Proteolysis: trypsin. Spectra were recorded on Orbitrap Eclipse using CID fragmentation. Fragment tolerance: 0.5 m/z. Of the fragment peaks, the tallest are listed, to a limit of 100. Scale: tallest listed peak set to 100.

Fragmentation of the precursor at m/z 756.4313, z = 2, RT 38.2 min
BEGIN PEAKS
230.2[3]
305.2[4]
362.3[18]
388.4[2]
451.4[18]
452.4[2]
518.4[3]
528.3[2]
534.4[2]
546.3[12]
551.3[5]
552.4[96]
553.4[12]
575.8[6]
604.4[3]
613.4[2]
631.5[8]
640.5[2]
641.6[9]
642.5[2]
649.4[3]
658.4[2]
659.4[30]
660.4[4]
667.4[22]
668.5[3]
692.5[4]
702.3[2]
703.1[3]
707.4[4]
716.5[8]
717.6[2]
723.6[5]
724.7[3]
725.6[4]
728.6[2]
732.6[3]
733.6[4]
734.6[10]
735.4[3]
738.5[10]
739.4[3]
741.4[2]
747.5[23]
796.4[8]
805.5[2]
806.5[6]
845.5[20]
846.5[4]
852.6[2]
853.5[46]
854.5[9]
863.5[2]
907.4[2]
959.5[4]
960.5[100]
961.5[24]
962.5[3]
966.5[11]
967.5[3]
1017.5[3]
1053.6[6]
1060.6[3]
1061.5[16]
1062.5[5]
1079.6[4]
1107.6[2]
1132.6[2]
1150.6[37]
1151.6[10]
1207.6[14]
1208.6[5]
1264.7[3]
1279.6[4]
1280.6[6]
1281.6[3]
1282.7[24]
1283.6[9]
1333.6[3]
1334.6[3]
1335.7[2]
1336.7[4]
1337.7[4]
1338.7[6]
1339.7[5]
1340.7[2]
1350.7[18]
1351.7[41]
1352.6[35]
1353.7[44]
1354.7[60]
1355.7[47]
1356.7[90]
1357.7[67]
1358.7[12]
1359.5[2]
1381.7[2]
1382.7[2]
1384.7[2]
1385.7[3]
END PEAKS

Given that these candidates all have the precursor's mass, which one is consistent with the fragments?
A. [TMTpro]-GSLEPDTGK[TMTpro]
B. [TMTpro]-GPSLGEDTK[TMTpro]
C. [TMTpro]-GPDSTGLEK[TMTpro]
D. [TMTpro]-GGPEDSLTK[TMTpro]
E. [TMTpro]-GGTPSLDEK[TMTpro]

Choose B, [TMTpro]-GPSLGEDTK[TMTpro]. The b and y ion matches total 6 for A, 16 for B, 6 for C, 7 for D and 5 for E.

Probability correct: 99%
Matched peaks:
b7	960.5
y2	552.4
y5	853.5
y8	1150.6
b4	659.4
b7 iso1	961.5
precursor-H2O^2+	747.5
y3	667.4
b6	845.5
y1	451.4
b1	362.3
b8	1061.5
y2 iso1	553.4
b3	546.3
y6	966.5
y8 iso1	1151.6
y5 iso1	854.5
a4	631.5
b5	716.5
y4	796.4
y8^2+	575.8
y7	1053.6
b8 iso1	1062.5
b4 iso1	660.4
b6 iso1	846.5
y3 iso1	668.5
y6 iso1	967.5
y3-H2O	649.4
a3	518.4
y8-H2O	1132.6
b3-H2O	528.3
b5 iso1	717.6
y2-H2O	534.4
y1 iso1	452.4